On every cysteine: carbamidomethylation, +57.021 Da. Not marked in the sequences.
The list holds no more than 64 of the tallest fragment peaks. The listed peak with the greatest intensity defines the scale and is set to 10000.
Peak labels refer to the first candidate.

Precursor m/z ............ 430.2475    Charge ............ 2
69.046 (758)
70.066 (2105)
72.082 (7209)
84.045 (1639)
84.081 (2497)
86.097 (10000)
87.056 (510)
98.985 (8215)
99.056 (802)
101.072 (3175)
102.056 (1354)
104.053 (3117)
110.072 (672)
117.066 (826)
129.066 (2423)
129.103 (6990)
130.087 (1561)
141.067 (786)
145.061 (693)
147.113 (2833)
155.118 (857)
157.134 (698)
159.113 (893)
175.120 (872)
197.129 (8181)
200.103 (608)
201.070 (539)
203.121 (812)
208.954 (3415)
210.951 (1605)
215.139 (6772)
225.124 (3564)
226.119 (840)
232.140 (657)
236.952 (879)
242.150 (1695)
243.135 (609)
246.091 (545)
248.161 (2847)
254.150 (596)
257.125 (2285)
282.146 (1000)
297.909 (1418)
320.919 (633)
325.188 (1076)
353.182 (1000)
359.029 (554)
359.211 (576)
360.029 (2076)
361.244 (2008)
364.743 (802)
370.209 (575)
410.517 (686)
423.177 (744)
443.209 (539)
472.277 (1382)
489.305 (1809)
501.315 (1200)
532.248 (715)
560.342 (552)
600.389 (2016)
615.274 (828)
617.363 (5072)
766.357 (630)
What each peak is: y1 147.11, y2 248.16, y3 361.24, y4 489.31, y5 560.34, y6 617.36, b2 243.14, y1-H2O 129.10, y1-NH3 130.09, y4-NH3 472.28, b2-H2O 225.12, b3-H2O 282.15, b4-H2O 353.18, a1 102.06, a2 215.14, internal LGA 242.15, internal GAQ 257.13, internal LGAQ 370.21, imm(E-H2O) 84.05, imm(K-NH3) 84.08, imm(L/I) 86.10, imm(Q) 101.07
Candidates: {"ELGAQLTK": "99%"}
Modified residues: none; Formula: C37H66N10O13; Calculated monoisotopic mass: 858.4811 Da; Error: -0.7 ppm; Bonds covered: 6 of 7; Protein match: Hypoxanthine-guanine phosphoribosyltransferase (hpt, P65827); Residues: 21-28; Taxon: Staphylococcus aureus; Neutral mass: 858.480 Da; Order not shown by the fragments: E1-L2

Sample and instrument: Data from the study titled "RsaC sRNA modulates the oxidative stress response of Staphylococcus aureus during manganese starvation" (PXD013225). Material from Staphylococcus aureus was analysed. Conditions of this sample: material: cytoplasmic proteins; method: label-free nanoLC-MS/MS. Digestion enzyme: trypsin.